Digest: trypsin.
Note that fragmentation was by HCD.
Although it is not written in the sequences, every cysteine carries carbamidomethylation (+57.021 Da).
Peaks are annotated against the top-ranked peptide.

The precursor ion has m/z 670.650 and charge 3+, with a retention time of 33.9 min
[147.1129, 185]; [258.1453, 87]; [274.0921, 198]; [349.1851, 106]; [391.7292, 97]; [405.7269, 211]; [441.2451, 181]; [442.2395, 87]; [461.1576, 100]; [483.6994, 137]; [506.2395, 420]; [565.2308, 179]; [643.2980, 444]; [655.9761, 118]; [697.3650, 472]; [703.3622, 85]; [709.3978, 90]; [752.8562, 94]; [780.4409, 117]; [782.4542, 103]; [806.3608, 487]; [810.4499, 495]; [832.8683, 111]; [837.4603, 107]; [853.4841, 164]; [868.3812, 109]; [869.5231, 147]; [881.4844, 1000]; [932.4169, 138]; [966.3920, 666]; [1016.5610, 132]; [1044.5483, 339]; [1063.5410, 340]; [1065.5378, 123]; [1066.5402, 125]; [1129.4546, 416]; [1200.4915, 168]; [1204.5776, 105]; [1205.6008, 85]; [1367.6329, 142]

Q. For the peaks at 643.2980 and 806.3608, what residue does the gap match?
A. Gap: 163.0628 | Match: tyrosine (Y) | Residue mass: 163.0633

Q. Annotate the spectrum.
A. b9 at 881.4844, y7 at 966.3920, b8 at 810.4499, y6 at 806.3608, b7 at 697.3650, y5 at 643.2980, y4 at 506.2395, y8 at 1129.4546, b10 at 1044.5483, b8^2+ at 405.7269, y1 at 147.1129, b9^2+ at 441.2451, y8^2+ at 565.2308, y9 at 1200.4915, a9 at 853.4841, b12 at 1367.6329, b16^2+ at 932.4169, y7^2+ at 483.6994, b14^2+ at 832.8683, b15^2+ at 868.3812, b7^2+ at 349.1851, b11 at 1204.5776, a8 at 782.4542, int(CYH) at 461.1576, b13^2+ at 752.8562, a3 at 258.1453, b4 at 442.2395

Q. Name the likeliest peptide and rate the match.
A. TPSRPSALAYCYHCAQK, confident